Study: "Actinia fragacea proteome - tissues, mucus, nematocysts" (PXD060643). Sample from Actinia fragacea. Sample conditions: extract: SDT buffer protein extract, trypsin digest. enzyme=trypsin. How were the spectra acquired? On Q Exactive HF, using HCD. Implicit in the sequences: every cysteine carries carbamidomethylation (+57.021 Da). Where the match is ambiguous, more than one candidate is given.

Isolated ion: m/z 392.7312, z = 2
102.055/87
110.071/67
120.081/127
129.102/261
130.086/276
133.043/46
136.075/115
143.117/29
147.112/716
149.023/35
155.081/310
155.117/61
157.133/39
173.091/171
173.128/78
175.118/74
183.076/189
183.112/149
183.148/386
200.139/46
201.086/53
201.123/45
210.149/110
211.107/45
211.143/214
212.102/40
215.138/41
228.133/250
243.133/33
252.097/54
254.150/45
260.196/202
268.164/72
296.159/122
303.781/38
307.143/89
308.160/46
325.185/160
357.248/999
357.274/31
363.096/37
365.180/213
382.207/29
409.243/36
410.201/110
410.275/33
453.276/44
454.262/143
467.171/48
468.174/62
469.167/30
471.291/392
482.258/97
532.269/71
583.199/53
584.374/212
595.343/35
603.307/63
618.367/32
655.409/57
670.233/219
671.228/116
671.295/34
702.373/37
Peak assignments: 147.112 y1 +K, 260.196 y2 +I, 357.248 y3 +P, 471.291 y4 +N, 584.374 y5 +L, 655.409 y6 +A, 201.086 b2 +EA, 129.102 y1-H2O, 130.086 y1-NH3, 454.262 y4-NH3, 183.076 b2-H2O, 296.159 b3-H2O, 410.201 b4-H2O, 102.055 a1, 173.091 a2, 183.148 internal PI-CO, 200.139 internal LN-CO, 211.143 internal PI, 212.102 internal NP, 228.133 internal LN, 325.185 internal LNP
Proposed peptides: {"EALNPIK": "firm"}
Calculated mass: 783.4491 Da
Cleavages seen: 6 of 6
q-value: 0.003
Measured neutral mass: 783.448 Da